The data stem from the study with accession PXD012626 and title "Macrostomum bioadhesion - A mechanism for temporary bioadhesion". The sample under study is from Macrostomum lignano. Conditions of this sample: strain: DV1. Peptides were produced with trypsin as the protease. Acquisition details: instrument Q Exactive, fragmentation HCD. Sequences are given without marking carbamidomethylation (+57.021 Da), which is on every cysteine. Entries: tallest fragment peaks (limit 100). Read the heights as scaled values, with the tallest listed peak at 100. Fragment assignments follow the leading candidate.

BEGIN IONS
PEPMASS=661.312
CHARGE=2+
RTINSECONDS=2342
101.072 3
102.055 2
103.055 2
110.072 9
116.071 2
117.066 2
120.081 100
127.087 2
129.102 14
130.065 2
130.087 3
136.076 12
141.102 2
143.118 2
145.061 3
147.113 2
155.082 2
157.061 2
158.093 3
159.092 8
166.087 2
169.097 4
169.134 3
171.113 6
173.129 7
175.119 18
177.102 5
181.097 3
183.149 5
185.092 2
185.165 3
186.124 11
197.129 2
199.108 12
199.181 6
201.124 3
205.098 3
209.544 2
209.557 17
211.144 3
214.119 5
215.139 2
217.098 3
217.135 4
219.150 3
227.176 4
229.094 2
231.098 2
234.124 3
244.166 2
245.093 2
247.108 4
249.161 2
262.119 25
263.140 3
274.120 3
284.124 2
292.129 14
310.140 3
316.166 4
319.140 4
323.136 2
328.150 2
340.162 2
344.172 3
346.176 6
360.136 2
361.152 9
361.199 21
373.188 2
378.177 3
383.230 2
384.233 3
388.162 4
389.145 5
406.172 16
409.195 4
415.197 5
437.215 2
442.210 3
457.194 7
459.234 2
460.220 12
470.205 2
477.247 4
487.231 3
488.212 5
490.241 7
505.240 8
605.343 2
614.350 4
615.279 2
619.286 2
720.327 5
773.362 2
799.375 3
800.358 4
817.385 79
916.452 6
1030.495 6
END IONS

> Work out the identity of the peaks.
* 120.081 = F immonium
* 817.385 = y6
* 262.119 = internal-FN
* 361.199 = y2
* 175.119 = y1
* 406.172 = b4
* 292.129 = b3
* 199.108 = internal-PT
* 186.124 = internal-NV-CO
* 505.240 = b5
* 159.092 = W immonium
* 490.241 = y3
* 457.194 = internal-PTEE
* 916.452 = y7
* 1030.495 = y8
* 171.113 = internal-PT-CO
* 488.212 = b5-NH3
* 389.145 = b4-NH3
* 214.119 = internal-NV
* 720.327 = y5
* 177.102 = internal-GF-CO
* 319.140 = internal-GFN
* 409.195 = y6^2
* 477.247 = a5
* 388.162 = b4-H2O
* 800.358 = y6-NH3
* 169.134 = internal-VP-CO
* 274.120 = b3-H2O
* 145.061 = b2
* 799.375 = y6-H2O
* 344.172 = y2-NH3
* 310.140 = internal-PTE-H2O
* 487.231 = b5-H2O
* 158.093 = y1-NH3
* 378.177 = a4
* 205.098 = internal-GF
* 181.097 = internal-PT-H2O
* 234.124 = internal-FN-CO
* 197.129 = internal-VP
* 117.066 = a2
* 102.055 = E immonium
* 619.286 = y4
* 328.150 = internal-PTE
* 231.098 = internal-TE

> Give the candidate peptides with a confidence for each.
  SGFNVPTEEWR [99%]

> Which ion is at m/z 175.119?
It is y1 at m/z 175.119: the last residue (R), charge 1+.

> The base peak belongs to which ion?
m/z 120.081, ion F immonium, the immonium ion of phenylalanine.

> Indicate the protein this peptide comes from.
Usp domain-containing protein (A0A1I8HA76), residues 60 to 70; it is shared, with other genes numbering 3.

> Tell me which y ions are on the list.
y1, y2, y3, y4, y5, y6, y7 and y8.